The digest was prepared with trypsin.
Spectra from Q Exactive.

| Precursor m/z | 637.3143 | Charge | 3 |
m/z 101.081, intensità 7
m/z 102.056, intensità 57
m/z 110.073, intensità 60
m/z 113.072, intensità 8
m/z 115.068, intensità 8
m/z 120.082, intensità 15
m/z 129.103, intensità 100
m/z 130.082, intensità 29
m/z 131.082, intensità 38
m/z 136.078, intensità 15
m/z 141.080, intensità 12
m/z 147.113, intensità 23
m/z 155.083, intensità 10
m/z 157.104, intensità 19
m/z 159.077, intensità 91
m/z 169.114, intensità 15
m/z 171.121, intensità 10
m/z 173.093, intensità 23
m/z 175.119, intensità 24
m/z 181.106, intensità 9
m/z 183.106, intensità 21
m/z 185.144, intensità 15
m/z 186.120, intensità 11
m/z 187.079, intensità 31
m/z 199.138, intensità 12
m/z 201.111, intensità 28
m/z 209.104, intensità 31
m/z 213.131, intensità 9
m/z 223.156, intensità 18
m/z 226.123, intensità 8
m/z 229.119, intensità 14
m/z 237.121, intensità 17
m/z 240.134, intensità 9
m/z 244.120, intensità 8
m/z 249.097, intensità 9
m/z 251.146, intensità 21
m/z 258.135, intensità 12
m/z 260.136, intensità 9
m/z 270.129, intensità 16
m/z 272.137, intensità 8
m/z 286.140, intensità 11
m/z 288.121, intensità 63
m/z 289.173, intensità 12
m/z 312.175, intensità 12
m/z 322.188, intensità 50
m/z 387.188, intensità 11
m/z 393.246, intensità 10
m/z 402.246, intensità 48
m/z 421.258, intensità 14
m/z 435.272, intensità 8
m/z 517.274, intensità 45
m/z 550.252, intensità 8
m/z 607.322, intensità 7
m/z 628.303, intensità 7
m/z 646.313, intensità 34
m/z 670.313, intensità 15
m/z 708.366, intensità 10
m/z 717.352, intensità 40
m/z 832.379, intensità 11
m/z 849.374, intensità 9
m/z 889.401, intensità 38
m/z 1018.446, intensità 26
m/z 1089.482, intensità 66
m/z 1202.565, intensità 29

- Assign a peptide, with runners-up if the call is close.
  TGEVIAHIAEGDAEDINR (confident)

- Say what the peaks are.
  [(175.119, "y1+"), (402.246, "y3+"), (517.274, "y4+"), (646.313, "y5+"), (717.352, "y6+"), (832.379, "y7+"), (889.401, "y8+"), (1018.446, "y9+"), (1089.482, "y10+"), (1202.565, "y11+"), (670.313, "y12++"), (159.077, "b2+"), (288.121, "b3+"), (387.188, "b4+"), (708.366, "b7+"), (272.137, "y2-NH3+"), (628.303, "y5-H2O+"), (131.082, "a2+"), (181.106, "AH-CO internal"), (209.104, "AH internal"), (229.119, "EV internal"), (286.140, "GEV internal"), (322.188, "IAH internal"), (421.258, "VIAH internal"), (435.272, "IAHI internal"), (102.056, "immonium E"), (110.073, "immonium H")]

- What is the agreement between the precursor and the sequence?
  The computed m/z is 637.3132; the error is therefore +1.7 ppm.

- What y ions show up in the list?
  y1, y3, y4, y5, y6, y7, y8, y9, y10, y11 and y12.

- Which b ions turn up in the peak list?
  b2, b3, b4 and b7.

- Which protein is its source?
  Aldehyde dehydrogenase domain-containing protein (KY290_026549, A0ABQ7UYG1), residues 73 to 90; it is shared, with other genes numbering 1.